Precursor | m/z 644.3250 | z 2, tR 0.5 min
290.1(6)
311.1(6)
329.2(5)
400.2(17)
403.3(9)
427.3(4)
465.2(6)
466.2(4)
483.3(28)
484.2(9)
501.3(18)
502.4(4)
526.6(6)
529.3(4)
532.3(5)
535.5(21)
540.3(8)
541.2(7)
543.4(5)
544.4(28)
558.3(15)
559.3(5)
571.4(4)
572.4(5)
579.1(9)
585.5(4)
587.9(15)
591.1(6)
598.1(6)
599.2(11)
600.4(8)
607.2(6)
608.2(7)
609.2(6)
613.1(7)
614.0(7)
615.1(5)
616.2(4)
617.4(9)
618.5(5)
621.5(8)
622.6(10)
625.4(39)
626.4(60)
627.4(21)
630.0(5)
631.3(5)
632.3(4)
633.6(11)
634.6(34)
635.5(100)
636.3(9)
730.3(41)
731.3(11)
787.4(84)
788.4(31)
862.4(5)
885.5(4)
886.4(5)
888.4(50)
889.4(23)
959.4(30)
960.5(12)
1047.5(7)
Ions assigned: y2 (290.1), y3 (403.3), y4 (532.3), y6 (730.3), y7 (787.4), y8 (888.4), y9 (959.4), y10++ (544.4), y11++ (587.9), b3 (329.2), b4 (400.2), b5 (501.3), b6 (558.3), b9 (885.5), y10-H2O++ (535.5), b3-H2O (311.1), b5-H2O (483.3), b6-H2O (540.3), parent-H2O++ (635.5), b5 isotope (502.4), b6 isotope (559.3), y6 isotope (731.3), y7 isotope (788.4), y8 isotope (889.4), y9 isotope (960.5)
Putative peptide: ISQATGPTEIDR - 99%
Molecular formula: C53H90N16O21 | Calculated monoisotopic mass: 1286.6466 Da | Matched intensity: 61% | Stretches of unproven order: P7-T8, D11-R12

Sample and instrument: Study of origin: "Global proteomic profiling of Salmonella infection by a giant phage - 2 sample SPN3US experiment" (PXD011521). The protease here was trypsin. Tandem mass spectra were obtained on LTQ Orbitrap Velos. Fragment tolerance: 0.5 m/z.